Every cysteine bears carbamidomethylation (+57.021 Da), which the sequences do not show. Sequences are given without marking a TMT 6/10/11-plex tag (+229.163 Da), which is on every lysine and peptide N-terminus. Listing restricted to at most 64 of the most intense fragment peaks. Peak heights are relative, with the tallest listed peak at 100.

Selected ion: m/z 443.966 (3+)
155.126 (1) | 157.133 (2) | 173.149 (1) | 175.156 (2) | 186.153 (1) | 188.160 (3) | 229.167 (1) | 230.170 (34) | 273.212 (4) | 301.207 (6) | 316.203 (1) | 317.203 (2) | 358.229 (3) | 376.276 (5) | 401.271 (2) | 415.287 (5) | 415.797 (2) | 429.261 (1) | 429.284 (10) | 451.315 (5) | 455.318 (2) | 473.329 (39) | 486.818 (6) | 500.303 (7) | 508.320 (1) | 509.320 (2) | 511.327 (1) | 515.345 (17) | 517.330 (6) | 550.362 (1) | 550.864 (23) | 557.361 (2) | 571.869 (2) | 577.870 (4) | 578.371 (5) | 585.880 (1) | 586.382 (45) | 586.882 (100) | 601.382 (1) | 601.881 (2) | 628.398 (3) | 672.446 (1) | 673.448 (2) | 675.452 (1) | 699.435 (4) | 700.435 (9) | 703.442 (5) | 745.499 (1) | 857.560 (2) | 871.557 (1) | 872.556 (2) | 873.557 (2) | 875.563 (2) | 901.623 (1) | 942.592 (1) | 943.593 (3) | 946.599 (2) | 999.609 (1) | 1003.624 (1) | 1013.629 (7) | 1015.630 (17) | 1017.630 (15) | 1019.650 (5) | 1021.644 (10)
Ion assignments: intact tag 230.170, a1 273.212, b1 301.207, b2 358.229, y1 376.276, a3 401.271, y3++ 415.797, b5++ 429.284, y4++ 451.315, y2-H2O 455.318, y2 473.329, b4 500.303, y6++ 515.345, int GAAK 557.361, b5 857.560, y4 901.623
Interpretation: AGAAKPK
Confidence in the match: very strong, 99%
PTMs: only the fixed ones
Molecular formula: C52[13C]12H111N12[15N]3O14
Theoretical neutral mass: 1328.8749 Da
Share of listed intensity explained: 31%
Bond coverage: 6 of 6
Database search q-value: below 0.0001
Measured neutral mass: 1328.876 Da
Order not shown by the fragments: none

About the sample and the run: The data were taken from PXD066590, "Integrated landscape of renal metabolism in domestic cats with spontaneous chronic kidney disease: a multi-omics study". Taxonomy: Felis catus. The sample: material: kidney medulla. enzyme=trypsin. Acquisition instrument: Orbitrap Fusion Lumos.